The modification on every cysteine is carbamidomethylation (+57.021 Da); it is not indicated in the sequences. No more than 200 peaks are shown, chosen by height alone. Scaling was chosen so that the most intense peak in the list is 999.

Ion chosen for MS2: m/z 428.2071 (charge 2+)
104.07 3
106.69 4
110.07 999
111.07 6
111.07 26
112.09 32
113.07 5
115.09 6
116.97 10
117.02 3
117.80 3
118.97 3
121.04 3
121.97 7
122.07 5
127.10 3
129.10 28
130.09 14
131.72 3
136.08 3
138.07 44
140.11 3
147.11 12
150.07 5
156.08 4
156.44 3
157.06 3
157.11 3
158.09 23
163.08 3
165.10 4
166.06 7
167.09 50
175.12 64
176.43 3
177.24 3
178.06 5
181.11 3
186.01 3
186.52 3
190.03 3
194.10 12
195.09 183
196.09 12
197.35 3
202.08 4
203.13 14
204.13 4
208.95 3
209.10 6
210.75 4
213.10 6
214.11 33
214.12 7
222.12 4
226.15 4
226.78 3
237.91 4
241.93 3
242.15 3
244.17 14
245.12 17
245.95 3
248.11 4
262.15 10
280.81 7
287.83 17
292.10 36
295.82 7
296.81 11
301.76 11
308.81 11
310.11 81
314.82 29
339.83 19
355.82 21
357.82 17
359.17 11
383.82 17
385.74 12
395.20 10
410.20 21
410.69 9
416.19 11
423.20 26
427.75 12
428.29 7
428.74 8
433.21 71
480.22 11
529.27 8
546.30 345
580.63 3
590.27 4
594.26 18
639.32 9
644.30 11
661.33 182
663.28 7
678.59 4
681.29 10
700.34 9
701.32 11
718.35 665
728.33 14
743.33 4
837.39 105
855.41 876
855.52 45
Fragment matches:
110.07 → imm. H
111.07 → imm. H isotope
112.09 → imm. R-17
157.11 → y1-18
158.09 → y1-17
167.09 → a2
175.12 → y1
195.09 → b2
196.09 → b2 isotope
202.08 → int NS
245.12 → y2-17
262.15 → y2
292.10 → b3-18
310.11 → b3
359.17 → y3-17
395.20 → a4
416.19 → y4-17
423.20 → b4
433.21 → y4
480.22 → b5
529.27 → y5-17
546.30 → y5
594.26 → b6
644.30 → y6-17
661.33 → y6
663.28 → b7-18
681.29 → b7
700.34 → y7-18
701.32 → y7-17
718.35 → y7
855.41 → p
Proposed sequence: HGDLGNSR
Certainty: 99%
Other candidates: none in contention
Calculated mass: 854.3995 Da
Precursor mass error: +0.2 ppm
Matched intensity: 83%
Bond coverage: 7 of 7
Protein match: F-actin-capping protein subunit alpha-1 (CAPZA1, P52907)
Taxon: Homo sapiens
Observed mass: 854.400 Da
Specificity: one end was not made by the enzyme

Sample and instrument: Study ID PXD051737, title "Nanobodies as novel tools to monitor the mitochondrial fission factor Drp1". The sample is from Homo sapiens. Recorded for this sample: strain: U2OS; material: cell lysate pull-down (bound fraction); extract: nanotrap immunoprecipitation. The proteins had been digested by trypsin. The data come from Q Exactive HF. Charge deconvolution was applied to those fragments whose charge was readable.